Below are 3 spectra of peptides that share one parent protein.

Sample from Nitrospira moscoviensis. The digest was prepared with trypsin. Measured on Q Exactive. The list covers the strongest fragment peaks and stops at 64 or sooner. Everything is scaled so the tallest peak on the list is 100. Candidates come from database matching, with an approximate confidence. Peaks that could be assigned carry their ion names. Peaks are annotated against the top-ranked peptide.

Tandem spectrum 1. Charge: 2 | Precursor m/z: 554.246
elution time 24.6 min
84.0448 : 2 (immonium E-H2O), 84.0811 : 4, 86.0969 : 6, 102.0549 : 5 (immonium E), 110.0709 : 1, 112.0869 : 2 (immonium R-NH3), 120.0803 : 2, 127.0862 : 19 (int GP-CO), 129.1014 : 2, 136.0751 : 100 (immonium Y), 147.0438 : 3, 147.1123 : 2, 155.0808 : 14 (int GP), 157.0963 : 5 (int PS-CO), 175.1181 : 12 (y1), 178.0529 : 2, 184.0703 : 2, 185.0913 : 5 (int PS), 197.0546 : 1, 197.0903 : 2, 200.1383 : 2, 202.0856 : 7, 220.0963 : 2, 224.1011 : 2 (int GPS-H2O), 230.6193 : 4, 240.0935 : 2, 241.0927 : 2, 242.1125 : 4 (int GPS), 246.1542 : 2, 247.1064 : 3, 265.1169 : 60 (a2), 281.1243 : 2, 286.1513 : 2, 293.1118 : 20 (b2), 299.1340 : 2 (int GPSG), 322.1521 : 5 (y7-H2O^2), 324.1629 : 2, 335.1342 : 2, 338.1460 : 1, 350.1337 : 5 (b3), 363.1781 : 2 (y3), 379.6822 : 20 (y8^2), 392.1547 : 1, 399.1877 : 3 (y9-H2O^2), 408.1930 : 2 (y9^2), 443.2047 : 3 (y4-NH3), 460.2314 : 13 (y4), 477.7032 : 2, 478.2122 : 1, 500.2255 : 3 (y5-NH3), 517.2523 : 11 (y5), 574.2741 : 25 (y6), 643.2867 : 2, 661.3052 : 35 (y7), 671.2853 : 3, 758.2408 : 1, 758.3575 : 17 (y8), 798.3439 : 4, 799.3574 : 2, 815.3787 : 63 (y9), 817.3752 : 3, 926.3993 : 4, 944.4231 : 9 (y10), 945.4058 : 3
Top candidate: YEGPSGGPGMR
Certainty: 99%

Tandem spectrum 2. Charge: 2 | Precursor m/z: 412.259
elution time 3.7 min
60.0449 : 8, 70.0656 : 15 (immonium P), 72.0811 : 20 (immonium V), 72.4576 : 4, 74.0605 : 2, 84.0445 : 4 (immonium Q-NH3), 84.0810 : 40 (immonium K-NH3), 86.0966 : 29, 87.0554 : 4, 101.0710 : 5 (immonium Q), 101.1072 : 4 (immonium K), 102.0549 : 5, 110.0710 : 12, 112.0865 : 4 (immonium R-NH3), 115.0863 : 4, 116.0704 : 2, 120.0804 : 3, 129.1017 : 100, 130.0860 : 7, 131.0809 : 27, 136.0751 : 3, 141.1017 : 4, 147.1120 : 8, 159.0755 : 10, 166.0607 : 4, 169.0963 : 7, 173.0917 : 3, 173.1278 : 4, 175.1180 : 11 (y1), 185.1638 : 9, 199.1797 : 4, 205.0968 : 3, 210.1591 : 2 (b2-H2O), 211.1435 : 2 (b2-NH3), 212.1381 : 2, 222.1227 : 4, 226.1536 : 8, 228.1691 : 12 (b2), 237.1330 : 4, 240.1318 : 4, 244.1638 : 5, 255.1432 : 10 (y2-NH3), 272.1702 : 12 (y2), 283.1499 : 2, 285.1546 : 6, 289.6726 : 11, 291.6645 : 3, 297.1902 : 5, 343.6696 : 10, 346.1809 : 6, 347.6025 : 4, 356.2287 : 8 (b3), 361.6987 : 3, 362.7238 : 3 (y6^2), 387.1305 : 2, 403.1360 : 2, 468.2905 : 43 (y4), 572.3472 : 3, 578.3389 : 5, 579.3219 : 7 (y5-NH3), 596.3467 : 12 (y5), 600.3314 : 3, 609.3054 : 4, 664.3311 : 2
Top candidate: VKQPVPR
Certainty: 99%

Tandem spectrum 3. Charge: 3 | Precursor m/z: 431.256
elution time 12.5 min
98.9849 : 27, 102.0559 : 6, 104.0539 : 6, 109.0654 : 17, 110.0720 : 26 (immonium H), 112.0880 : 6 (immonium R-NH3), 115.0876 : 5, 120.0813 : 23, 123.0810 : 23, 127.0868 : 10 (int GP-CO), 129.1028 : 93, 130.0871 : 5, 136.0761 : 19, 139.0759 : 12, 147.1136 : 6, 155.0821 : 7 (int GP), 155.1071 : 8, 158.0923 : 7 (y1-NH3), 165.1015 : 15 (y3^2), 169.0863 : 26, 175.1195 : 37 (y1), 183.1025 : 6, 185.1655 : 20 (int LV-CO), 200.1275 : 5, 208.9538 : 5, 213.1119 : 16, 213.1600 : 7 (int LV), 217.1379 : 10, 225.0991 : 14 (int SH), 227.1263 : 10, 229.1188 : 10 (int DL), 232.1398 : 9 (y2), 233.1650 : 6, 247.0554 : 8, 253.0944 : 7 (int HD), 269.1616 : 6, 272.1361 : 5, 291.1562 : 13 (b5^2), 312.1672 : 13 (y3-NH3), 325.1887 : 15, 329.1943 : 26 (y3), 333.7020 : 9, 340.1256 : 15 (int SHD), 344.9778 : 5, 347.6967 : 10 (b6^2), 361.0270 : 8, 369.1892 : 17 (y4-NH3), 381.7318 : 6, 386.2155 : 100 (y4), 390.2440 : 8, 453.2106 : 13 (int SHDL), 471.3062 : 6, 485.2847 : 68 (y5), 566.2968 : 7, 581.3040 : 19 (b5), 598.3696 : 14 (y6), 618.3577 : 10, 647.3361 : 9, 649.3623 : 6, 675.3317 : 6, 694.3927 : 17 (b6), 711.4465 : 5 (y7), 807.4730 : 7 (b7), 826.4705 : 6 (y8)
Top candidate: LKSHDLLVGPGR
Certainty: 98%

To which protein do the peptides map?
Dihydroxy-acid dehydratase (ilvD, A0A0K2GGT9).

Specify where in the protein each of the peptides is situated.
LKSHDLLVGPGR (7-18), YEGPSGGPGMR (436-446), VKQPVPR (528-534).

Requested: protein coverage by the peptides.
Coverage by residue: 30 of 557 (5%).